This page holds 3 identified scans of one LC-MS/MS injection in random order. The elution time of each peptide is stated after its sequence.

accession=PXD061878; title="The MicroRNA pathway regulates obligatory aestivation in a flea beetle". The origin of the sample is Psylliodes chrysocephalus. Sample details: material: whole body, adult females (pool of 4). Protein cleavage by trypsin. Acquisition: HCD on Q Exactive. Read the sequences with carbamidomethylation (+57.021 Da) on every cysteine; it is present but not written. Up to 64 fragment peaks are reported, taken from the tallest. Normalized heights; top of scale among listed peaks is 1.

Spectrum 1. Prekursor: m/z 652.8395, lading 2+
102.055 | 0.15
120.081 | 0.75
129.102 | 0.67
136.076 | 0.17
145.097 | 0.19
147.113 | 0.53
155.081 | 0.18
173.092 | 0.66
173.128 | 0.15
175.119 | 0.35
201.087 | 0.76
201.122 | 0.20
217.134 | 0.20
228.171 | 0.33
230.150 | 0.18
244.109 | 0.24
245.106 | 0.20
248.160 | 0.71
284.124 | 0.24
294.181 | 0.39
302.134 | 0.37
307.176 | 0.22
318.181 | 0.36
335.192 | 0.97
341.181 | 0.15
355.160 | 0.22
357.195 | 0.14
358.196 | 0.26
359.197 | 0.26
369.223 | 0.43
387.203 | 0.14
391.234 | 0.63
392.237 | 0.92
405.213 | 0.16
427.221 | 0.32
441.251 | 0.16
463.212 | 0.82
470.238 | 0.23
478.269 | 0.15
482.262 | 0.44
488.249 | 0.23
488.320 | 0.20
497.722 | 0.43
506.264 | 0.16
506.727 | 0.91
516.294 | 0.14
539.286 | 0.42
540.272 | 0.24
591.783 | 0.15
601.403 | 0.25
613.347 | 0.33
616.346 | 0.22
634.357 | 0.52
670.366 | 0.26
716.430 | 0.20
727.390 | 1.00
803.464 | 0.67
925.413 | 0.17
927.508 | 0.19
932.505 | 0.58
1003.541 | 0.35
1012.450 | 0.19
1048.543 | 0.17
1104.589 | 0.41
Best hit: AETAESN[Deamidated]LSLIR
ID confidence: firm
What each peak is: 175.119 y1 | 488.320 y4 | 601.403 y5 | 716.430 y6 | 803.464 y7 | 932.505 y8 | 1003.541 y9 | 1104.589 y10 | 201.087 b2 | 302.134 b3 | 284.124 b3-18 | 355.160 b4-18 | 173.092 a2 | 102.055 immonium E
Elution time: 37.9 minutes

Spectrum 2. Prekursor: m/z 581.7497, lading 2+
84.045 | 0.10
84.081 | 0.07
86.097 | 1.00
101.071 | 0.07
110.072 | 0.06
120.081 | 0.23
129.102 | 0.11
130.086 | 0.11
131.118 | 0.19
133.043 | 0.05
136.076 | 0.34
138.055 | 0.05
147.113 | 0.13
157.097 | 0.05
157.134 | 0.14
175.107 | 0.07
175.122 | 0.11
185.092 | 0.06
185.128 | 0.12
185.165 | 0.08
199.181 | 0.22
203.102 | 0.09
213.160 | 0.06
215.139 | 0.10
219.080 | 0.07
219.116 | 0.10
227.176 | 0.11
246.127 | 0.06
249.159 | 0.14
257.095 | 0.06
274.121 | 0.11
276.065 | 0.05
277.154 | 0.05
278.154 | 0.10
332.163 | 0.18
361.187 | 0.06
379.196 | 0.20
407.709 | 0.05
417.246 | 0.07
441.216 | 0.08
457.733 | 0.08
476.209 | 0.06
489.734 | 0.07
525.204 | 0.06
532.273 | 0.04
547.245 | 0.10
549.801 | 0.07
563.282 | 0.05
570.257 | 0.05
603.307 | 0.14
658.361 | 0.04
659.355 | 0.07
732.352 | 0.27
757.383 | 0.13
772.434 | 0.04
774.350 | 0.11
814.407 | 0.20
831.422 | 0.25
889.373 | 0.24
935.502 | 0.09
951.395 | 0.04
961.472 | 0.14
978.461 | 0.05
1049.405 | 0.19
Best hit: ICDGFEYMK
ID confidence: firm
What each peak is: 147.113 y1 | 278.154 y2 | 441.216 y3 | 570.257 y4 | 774.350 y6 | 889.373 y7 | 1049.405 y8 | 525.204 y8^2+ | 274.121 b2 | 129.102 y1-18 | 130.086 y1-17 | 246.127 a2 | 84.045 immonium E-18 | 84.081 immonium K-17 | 86.097 immonium L/I | 120.081 immonium F | 133.043 immonium C(cam) | 136.076 immonium Y
Elution time: 34.0 minutes

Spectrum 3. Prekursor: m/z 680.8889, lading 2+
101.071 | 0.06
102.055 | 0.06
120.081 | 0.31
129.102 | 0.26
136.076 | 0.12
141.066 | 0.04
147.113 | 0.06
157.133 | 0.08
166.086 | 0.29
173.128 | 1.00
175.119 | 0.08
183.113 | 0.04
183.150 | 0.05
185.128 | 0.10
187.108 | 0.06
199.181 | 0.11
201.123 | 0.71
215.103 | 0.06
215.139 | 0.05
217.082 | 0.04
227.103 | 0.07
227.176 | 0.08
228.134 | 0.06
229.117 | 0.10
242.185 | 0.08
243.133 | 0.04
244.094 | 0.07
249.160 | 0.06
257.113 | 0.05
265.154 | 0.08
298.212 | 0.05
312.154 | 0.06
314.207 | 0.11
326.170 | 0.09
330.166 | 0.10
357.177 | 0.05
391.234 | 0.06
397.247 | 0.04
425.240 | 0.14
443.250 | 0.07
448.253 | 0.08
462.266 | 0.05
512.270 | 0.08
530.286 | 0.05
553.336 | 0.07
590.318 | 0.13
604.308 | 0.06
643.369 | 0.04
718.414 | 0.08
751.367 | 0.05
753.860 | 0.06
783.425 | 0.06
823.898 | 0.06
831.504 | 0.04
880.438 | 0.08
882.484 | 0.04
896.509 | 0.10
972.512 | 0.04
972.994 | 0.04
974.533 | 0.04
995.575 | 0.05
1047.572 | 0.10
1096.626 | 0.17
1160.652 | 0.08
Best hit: SILSELKPIDVF
ID confidence: firm
What each peak is: 166.086 y1 | 265.154 y2 | 590.318 y5 | 718.414 y6 | 831.504 y7 | 1047.572 y9 | 1160.652 y10 | 201.123 b2 | 314.207 b3 | 530.286 b5 | 643.369 b6 | 1096.626 b10 | 183.113 b2-18 | 512.270 b5-18 | 173.128 a2 | 187.108 internal DV-28 | 199.181 internal IL-28 | 215.103 internal DV | 215.139 internal EL-28 | 217.082 internal SE | 227.176 internal IL | 229.117 internal ID | 242.185 internal LK | 243.133 internal EL | 312.154 internal LSE-18 | 326.170 internal PID | 330.166 internal LSE | 425.240 internal PIDV | 443.250 internal ILSE | 102.055 immonium E | 120.081 immonium F
Elution time: 76.6 minutes